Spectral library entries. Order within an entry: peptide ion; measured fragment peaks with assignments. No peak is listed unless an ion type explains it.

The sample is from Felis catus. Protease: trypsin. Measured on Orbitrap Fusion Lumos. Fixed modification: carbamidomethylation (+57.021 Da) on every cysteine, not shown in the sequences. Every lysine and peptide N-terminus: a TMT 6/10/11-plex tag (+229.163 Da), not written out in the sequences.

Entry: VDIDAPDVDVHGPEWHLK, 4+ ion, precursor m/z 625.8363
[
(110.071 35) [imm. H]
(195.087 7) [internal-HG]
(213.086 16) [internal-PD]
(230.169 29) [whole tag]
(284.124 9) [internal-DAP]
(301.244 9) [a1]
(313.713 19) [y3(2+)]
(329.238 18) [b1]
(376.275 48) [y1]
(398.239 12) [y4-NH3(2+)]
(406.752 13) [y4(2+)]
(411.561 12) [y8(3+)]
(421.184 5) [internal-HGPE]
(427.182 20) [internal-PDVD]
(444.265 34) [b2]
(489.359 61) [y2]
(519.799 8) [y6(2+)]
(548.311 33) [y7(2+)]
(557.350 27) [b3]
(586.644 12) [y13(3+)]
(616.840 41) [y8(2+)]
(666.374 13) [y9(2+)]
(672.375 100) [b4]
(715.417 8) [a5]
(723.885 12) [y10(2+)]
(731.872 7) [b12(2+)]
(743.412 65) [b5]
(773.422 10) [y11(2+)]
(812.498 11) [y4]
(830.931 15) [y12(2+)]
(844.918 13) [b14(2+)]
(879.460 12) [y13(2+)]
(937.487 5) [b7-H2O]
(937.957 6) [b15(2+)]
(955.488 29) [b7]
(1038.595 14) [y6]
(1095.618 25) [y7]
(1169.588 24) [b9]
]
Conf.: 0.99